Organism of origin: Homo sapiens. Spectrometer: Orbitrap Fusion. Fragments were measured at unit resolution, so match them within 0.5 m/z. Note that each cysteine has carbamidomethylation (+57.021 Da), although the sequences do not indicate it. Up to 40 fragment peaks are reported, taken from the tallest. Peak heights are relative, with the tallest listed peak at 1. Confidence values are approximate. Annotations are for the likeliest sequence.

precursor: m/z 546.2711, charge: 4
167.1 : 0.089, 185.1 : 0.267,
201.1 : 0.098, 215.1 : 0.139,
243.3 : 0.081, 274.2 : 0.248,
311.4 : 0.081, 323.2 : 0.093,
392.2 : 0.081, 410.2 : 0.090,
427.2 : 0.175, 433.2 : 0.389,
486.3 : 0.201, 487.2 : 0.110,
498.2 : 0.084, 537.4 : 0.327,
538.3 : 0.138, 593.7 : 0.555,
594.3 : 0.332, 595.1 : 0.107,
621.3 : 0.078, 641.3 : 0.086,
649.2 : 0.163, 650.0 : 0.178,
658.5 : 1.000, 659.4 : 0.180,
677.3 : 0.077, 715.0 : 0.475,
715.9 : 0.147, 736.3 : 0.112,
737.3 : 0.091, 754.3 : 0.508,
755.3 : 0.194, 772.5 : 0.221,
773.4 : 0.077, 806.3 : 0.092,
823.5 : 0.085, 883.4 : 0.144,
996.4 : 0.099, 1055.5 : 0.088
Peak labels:
185.1: y1 +R[+10.0083]
433.2: y3 +FT
677.3: y5 +ED
806.3: y6 +E
537.4: y8^2 +TR[+10.0083]
593.7: y9^2 +I
658.5: y10^2 +E
715.0: y11^2 +I
772.5: y12^2 +D
323.2: b3 +K[+8.0142]GE
410.2: b4 +S
754.3: b7 +QTD
996.4: b9 +IE
167.1: y1-H2O
1055.5: y8-H2O
392.2: b4-H2O
621.3: b6-H2O
736.3: b7-H2O
755.3: b7 iso1
Match: K[+8.0142]GESQTDIEITR[+10.0083]EEDFTR[+10.0083]
Match probability: 99%
Modified residues: a heavy SILAC label on K1, a heavy SILAC label on R12 and a heavy SILAC label on R18
Calculated monoisotopic mass: 2181.0544 Da
Bond coverage: 11 of 17